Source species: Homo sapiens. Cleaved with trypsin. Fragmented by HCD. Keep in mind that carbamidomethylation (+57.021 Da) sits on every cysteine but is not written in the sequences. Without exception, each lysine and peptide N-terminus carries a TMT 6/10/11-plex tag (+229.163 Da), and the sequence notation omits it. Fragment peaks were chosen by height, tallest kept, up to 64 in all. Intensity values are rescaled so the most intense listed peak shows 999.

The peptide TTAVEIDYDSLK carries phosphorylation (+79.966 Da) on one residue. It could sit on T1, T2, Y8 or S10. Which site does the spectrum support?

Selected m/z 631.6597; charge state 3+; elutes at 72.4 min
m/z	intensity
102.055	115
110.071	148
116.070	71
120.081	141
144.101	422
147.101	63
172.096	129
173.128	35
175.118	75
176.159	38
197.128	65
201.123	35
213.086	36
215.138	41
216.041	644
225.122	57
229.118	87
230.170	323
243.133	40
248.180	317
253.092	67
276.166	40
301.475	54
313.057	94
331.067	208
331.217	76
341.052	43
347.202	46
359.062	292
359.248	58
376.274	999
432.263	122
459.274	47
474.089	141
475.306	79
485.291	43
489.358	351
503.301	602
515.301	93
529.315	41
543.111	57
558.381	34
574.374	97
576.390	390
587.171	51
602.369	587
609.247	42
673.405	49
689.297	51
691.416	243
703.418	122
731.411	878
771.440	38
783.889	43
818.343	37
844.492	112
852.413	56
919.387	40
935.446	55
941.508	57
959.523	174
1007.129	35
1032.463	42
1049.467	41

Y8 is the site: TTAVEIDY[+79.9663]DSLK. Fits Y8, not S10: y3 at 576.390 and y4 at 691.416. There is a fit between b3 at 503.301, b4 at 602.369 and b5 at 731.411 and Y8, and none between b3 at 503.301, b4 at 602.369 and b5 at 731.411 and T2. There is a fit between b3 at 503.301, b4 at 602.369 and b5 at 731.411 and Y8, and none between b3 at 503.301, b4 at 602.369 and b5 at 731.411 and T1.

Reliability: very strong
Assigned peaks: 376.274 is y1, 489.358 is y2, 576.390 is y3, 691.416 is y4, 1049.467 is y6, 331.217 is b1, 432.263 is b2, 503.301 is b3, 602.369 is b4, 731.411 is b5, 844.492 is b6, 959.523 is b7, 359.248 is y1-NH3, 558.381 is y3-H2O, 673.405 is y4-H2O, 485.291 is b3-H2O, 941.508 is b7-H2O, 475.306 is a3, 574.374 is a4, 703.418 is a5, 173.128 is SL-CO internal, 201.123 is SL internal, 215.138 is EI-CO internal, 225.122 is EI-H2O internal, 229.118 is VE internal, 243.133 is EI internal, 331.067 is DY[+79.9663]-CO internal, 359.062 is DY[+79.9663] internal, 474.089 is DY[+79.9663]D internal, 587.171 is IDY[+79.9663]D internal, 102.055 is imm(E), 216.041 is imm(Y(ph)), 230.170 is cleaved tag